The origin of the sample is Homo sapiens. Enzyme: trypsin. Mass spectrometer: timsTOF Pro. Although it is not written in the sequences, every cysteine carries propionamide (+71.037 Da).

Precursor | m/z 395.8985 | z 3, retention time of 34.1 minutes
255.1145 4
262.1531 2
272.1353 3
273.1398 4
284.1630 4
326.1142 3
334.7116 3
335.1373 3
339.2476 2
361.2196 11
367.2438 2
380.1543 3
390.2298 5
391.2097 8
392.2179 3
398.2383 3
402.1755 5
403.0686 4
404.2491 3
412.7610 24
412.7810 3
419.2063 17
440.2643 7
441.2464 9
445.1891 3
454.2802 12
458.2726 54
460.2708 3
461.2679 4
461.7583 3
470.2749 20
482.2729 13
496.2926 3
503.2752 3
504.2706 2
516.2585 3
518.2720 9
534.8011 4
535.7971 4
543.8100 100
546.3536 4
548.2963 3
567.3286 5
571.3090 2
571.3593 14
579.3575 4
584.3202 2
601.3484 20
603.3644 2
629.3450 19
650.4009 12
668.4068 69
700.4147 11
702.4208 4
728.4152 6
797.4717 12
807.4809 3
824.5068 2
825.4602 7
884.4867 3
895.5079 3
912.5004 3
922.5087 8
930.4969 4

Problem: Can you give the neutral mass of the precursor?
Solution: 1184.674 Da, calculated as (m/z − 1.00728) × 3.

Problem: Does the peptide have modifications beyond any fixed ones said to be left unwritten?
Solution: No, there is none to report.

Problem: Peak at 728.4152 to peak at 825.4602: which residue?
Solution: The peaks are 97.0450 apart, matching proline (P) with residue mass 97.0528.

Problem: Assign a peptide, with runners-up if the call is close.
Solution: VFDRPLPVSR
Probability: 0.99
Lower-ranked matches: none

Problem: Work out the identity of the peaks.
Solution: 543.8100 -> y(9)^2 | 668.4068 -> y(6) | 458.2726 -> y(4) | 412.7610 -> y(7)^2 | 470.2749 -> y(8)^2 | 419.2063 -> internal FDR | 571.3593 -> y(5) | 482.2729 -> internal DRPL | 650.4009 -> y(6)-H2O | 797.4717 -> a(7) | 361.2196 -> y(3) | 700.4147 -> a(6) | 441.2464 -> y(4)-NH3 | 518.2720 -> b(4) | 922.5087 -> y(8)-NH3 | 440.2643 -> y(4)-H2O | 825.4602 -> b(7) | 728.4152 -> b(6) | 390.2298 -> prec-NH3^3 | 534.8011 -> y(9)-H2O^2 | 284.1630 -> internal PVS | 461.2679 -> y(8)-H2O^2 | 461.7583 -> y(8)-NH3^2 | 404.2491 -> y(7)-NH3^2 | 807.4809 -> y(7)-NH3 | 516.2585 -> internal FDRP | 334.7116 -> y(6)^2 | 272.1353 -> internal DR | 262.1531 -> y(2) | 824.5068 -> y(7)

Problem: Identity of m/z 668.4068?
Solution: mz=668.4068; ion=y(6); description=the last 6 residues (PLPVSR), charge 1+

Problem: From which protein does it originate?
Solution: Proteasome subunit alpha type-1 (PSMA1, P25786), residues 98 to 107.

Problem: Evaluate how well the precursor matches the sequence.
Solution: Taking 395.8961 as the calculated m/z, the error equals +6.0 ppm.